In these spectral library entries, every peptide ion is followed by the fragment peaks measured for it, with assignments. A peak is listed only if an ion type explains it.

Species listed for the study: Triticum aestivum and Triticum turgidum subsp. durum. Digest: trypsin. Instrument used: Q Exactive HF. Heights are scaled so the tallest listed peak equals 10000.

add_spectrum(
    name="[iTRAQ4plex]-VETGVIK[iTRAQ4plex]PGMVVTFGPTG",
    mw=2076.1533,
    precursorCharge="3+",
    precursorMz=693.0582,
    peaks=[(102.054, 815, "E immonium"), (120.080, 3557, "F immonium"), (145.109, 4721, "tag ion"), (155.081, 973, "int(PG)"), (159.077, 1279, "y2-H2O+"), (171.112, 1172, "int(PT-CO)"), (199.107, 1585, "int(PT)"), (244.175, 969, "b1+"), (256.127, 1459, "y3-H2O+"), (274.139, 3848, "y3+"), (331.163, 935, "y4+"), (373.216, 919, "b2+"), (508.320, 2524, "b7++"), (630.353, 1635, "b5+"), (743.444, 1504, "b6+"), (749.939, 1707, "b12++"), (1015.629, 1802, "b7+"), (1300.756, 10000, "b10+"), (1399.809, 7880, "b11+"), (1581.921, 6052, "b13-H2O+")]
)
Conf.: confident, 99%

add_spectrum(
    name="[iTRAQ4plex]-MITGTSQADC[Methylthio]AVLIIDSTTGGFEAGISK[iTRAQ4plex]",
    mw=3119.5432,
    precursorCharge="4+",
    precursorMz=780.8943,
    peaks=[(101.071, 974, "Q immonium"), (120.081, 3792, "F immonium"), (145.109, 1033, "tag ion"), (199.182, 1056, "int(LI-CO)"), (227.175, 1121, "int(LI)"), (291.213, 3989, "y1+"), (378.246, 10000, "y2+"), (389.231, 2158, "b2+"), (548.352, 8223, "y4+"), (619.386, 5337, "y5+"), (648.351, 2306, "b5+"), (735.378, 1243, "b6+"), (748.426, 2025, "y6+"), (845.423, 1425, "b7-H2O+"), (863.437, 988, "b7+"), (935.494, 1015, "y8-NH3+"), (952.520, 998, "y8+"), (1009.537, 1840, "y9+"), (1049.506, 3103, "b9+"), (1110.589, 1495, "y10+"), (1269.538, 9346, "b11+")]
)
Conf.: confident, 99%